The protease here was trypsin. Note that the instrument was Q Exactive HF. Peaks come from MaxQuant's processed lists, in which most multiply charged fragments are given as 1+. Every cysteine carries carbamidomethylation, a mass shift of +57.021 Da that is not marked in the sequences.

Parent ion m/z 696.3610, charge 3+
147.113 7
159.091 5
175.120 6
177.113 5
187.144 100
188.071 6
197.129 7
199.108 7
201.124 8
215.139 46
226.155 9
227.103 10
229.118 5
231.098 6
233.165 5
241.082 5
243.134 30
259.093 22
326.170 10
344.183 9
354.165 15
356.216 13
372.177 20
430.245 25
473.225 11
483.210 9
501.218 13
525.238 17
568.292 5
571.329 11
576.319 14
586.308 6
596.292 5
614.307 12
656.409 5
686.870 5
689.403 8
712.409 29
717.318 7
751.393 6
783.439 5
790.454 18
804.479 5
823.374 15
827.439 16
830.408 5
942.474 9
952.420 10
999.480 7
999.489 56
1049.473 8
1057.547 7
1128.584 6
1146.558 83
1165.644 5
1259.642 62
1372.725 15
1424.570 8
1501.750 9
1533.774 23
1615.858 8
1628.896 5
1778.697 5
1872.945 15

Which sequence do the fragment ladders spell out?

Precursor record: m/z 696.3610 | charge 3+ | neutral mass 2086.061 Da.

Here is the y series, read from the C-terminus and starting from water plus a proton (19.018):
y1 147.113: +128.095 = K
y3 430.245: +283.132 = a gap (could be P + W, in either order)
y(n) 712.409: +282.164 = residues not identified by this step
y(n) 827.439: +115.030 = D
y(n) 942.474: +115.035 = D
y(n) 999.489: +57.015 = G
y(n) 1146.558: +147.069 = F
y(n) 1259.642: +113.084 = L/I
y(n) 1372.725: +113.083 = L/I
y(n) 1872.945: +500.220 = residues not identified by this step
Last y ion to MH+: 214.12 = a gap (could be L/I + T, in either order)

The b ions, taken from the N-terminus, build up from a proton (1.007):
b2 215.139: +214.132 = a gap (could be L/I + T, in either order)
b3 344.183: +129.044 = E
b4 473.225: +129.042 = E
b5 586.308: +113.083 = L/I

Given the precursor mass, the b ion at 586.308 and the y ion at 1372.725 break bonds that are 129.04 apart: E

That gives {214.132}EELELLFGDD{282.164}{283.132}K; these steps do not settle the rest. L is written for L/I.

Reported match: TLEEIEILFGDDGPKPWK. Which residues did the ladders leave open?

214.132 Da is TL, whose residues add up to 214.132.
282.164 Da is GPK, whose residues add up to 282.169.
283.132 Da is PW, whose residues add up to 283.132.
Total: 2086.062 Da calculated, 2086.061 Da from the precursor.

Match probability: 99%
Assigned peaks:
* 187.144 = a2
* 1146.558 = y10
* 1259.642 = y11
* 999.489 = y9
* 215.139 = b2
* 243.134 = int. LE
* 712.409 = y6
* 430.245 = y3
* 259.093 = int. EE
* 372.177 = int. LEE
* 827.439 = y7
* 1372.725 = y12
* 354.165 = int. LEE-H2O
* 1872.945 = y16
* 501.218 = int. EEIE
* 356.216 = int. IEI
* 473.225 = b4
* 326.170 = b3-H2O
* 942.474 = y8
* 344.183 = b3
* 226.155 = int. PK
* 147.113 = y1
* 197.129 = b2-H2O
* 751.393 = y13 2+
* 231.098 = int. EE-CO
* 586.308 = b5
* 241.082 = int. EE-H2O
* 686.870 = y12 2+
* 159.091 = immonium W
* 568.292 = b5-H2O